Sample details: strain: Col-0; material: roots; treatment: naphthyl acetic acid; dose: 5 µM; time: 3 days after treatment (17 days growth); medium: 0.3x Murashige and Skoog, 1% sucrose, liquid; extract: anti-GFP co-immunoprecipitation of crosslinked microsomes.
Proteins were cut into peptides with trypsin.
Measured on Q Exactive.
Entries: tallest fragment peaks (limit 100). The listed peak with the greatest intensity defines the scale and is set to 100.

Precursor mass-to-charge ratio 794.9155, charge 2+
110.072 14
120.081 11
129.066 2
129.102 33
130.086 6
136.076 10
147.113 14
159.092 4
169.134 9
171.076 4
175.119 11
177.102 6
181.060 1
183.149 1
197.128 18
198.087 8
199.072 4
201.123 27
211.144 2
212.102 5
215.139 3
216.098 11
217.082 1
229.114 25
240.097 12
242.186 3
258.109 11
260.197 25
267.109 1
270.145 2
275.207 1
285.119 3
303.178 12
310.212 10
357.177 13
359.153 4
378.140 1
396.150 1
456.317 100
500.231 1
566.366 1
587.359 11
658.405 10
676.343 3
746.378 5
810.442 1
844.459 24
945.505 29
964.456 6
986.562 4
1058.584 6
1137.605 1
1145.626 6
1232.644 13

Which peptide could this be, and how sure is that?
VEQSSLTGEAMPVLK (prob. 99%)

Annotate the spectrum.
y1-H2O 129.10
y1-NH3 130.09
y1 147.11
int PV-CO 169.13
int PV 197.13
int QS-H2O 198.09
a2 201.12
int LT 215.14
int QS 216.10
int EQ-H2O 240.10
y2-H2O 242.19
int EQ 258.11
y2 260.20
int PVL 310.21
b3 357.18
int TGEA 359.15
y4 456.32
y5 587.36
y8 844.46
y9 945.51
y10 1058.58
y11 1145.63
y12 1232.64

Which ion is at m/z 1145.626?
m/z 1145.626, ion y11, the last 11 residues (SLTGEAMPVLK), charge 1+.

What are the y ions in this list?
y1, y2, y4, y5, y8, y9, y10, y11 and y12.

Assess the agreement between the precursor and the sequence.
Taking 794.9162 as the calculated m/z, the error equals -0.9 ppm.